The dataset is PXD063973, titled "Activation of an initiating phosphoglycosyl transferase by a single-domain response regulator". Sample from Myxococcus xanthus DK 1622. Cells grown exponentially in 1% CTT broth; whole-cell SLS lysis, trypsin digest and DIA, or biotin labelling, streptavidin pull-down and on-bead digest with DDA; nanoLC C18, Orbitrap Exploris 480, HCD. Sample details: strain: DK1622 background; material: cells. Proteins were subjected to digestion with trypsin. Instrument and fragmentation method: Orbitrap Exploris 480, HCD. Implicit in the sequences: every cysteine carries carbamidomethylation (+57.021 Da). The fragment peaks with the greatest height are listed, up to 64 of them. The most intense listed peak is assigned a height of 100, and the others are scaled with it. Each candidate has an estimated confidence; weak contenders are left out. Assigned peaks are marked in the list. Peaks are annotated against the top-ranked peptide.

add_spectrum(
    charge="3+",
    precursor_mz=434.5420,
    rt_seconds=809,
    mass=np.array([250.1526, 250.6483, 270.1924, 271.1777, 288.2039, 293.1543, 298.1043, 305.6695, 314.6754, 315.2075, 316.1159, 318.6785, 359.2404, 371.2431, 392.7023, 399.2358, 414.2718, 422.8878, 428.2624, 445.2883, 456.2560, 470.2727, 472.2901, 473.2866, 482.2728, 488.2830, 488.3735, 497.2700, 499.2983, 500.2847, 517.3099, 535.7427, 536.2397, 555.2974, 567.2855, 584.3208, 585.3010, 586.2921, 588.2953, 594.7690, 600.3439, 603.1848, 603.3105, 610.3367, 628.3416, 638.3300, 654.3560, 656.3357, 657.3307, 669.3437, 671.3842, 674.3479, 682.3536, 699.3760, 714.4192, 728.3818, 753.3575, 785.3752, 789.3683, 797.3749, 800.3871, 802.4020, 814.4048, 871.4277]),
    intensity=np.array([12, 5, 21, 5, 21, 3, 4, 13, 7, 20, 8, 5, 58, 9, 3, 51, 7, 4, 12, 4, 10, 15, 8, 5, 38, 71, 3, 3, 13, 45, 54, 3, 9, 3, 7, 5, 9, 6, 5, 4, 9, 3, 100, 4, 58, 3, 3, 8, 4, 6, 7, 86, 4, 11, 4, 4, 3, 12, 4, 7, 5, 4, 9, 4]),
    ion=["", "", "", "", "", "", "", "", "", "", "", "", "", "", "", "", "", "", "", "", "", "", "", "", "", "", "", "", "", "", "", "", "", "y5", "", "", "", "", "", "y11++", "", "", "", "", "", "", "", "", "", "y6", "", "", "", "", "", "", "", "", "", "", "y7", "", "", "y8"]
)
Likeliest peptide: IADMAMNTHAAR (55%)
Measured neutral mass: 1300.604 Da